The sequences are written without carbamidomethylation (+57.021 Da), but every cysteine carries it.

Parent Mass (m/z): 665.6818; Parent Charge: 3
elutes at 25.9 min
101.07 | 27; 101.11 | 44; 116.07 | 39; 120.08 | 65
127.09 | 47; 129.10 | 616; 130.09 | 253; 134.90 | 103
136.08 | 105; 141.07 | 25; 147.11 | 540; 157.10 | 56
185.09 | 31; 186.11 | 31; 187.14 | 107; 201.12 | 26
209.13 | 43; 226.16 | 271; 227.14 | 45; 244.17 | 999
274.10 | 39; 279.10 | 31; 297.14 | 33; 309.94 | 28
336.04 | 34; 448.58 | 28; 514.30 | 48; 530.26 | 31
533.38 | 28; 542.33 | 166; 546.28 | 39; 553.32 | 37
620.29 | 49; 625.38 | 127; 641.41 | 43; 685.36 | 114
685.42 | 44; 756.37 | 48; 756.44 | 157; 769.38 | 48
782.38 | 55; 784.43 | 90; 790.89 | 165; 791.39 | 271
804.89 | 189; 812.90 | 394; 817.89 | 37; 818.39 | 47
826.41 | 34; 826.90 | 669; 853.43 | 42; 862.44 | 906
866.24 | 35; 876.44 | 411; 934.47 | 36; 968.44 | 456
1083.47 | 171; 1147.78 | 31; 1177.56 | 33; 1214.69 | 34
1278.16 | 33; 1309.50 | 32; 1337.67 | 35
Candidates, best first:
- GVNEREAPDDRLQTAVPK: high, 99%
Elemental formula: C83H139N27O30
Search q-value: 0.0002
Protein's organism: Mus musculus
Fragment assignments: 101.07: Q immonium, 101.11: K immonium, 129.10: a2, 130.09: y1-NH3, 147.11: y1, 157.10: b2, 226.16: y2-H2O, 227.14: y2-NH3, 244.17: y2, 514.30: y9(2+), 620.29: b11(2+), 756.37: b7, 782.38: b14-H2O(2+), 791.39: b14(2+), 817.89: b15-H2O(2+), 818.39: b15-NH3(2+), 826.90: b15(2+), 853.43: b8, 876.44: b16(2+), 968.44: b9, 1083.47: b10

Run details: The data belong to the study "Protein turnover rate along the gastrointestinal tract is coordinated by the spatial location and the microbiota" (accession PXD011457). The sample analysed here came from Mus musculus. The sample: treatment: germ-free. Enzymatic digestion was performed using trypsin. How were the ions fragmented? By HCD.